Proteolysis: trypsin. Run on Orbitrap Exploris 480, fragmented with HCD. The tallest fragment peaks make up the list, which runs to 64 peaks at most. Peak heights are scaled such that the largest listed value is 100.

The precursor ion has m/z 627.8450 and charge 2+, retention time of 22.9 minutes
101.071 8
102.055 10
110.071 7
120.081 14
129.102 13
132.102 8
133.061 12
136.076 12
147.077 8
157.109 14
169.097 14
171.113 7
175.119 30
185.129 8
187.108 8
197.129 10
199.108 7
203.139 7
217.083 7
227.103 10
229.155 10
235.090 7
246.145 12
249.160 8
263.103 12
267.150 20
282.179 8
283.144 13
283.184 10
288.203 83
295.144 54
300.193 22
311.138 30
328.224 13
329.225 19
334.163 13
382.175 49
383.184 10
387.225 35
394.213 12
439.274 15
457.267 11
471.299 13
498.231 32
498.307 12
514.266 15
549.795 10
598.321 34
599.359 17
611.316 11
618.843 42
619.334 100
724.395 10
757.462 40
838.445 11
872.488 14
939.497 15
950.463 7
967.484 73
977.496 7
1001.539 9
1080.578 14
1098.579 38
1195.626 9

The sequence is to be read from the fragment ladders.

The neutral mass of the precursor (m/z 627.8450, 2+) is 1253.675 Da.

Stepping through the y ions from the C-terminus, beginning from water plus a proton (19.018):
y1 175.119: +156.101 = R
y2 288.203: +113.084 = L/I
y ion 757.462: +469.259 = a stretch of undetermined residues
y ion 872.488: +115.026 = D
y ion 1001.539: +129.051 = E
y ion 1098.579: +97.040 = P
Beyond the last y ion, up to the whole peptide (MH+): 156.10 = R

b series read N-terminus first; origin at a proton (1.007):
b ion 498.231: +497.224 = a stretch of undetermined residues
b ion 611.316: +113.085 = L/I
b ion 724.395: +113.079 = L/I
b ion 838.445: +114.050 = N
b ion 967.484: +129.039 = E
b ion 1080.578: +113.094 = L/I
End of the b ladder to MH+ - H2O: 156.09 = R

With a calculated mass of 1253.673 Da, RPEDILNEIR is the matched peptide. The mass differences alone cannot distinguish L from I.

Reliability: 99%
Peak labels: 619.334 [prec-NH3++], 288.203 [y2], 967.484 [b8], 618.843 [prec-H2O++], 757.462 [y6], 1098.579 [y9], 498.231 [b4], 175.119 [y1], 939.497 [a8], 514.266 [y4-NH3], 157.109 [y1-H2O], 1080.578 [b9], 872.488 [y7], 611.316 [b5], 838.445 [b7], 227.103 [int. PE], 102.055 [imm E], 724.395 [b6], 549.795 [y9++], 1001.539 [y8], 199.108 [int. PE-CO], 950.463 [b8-NH3]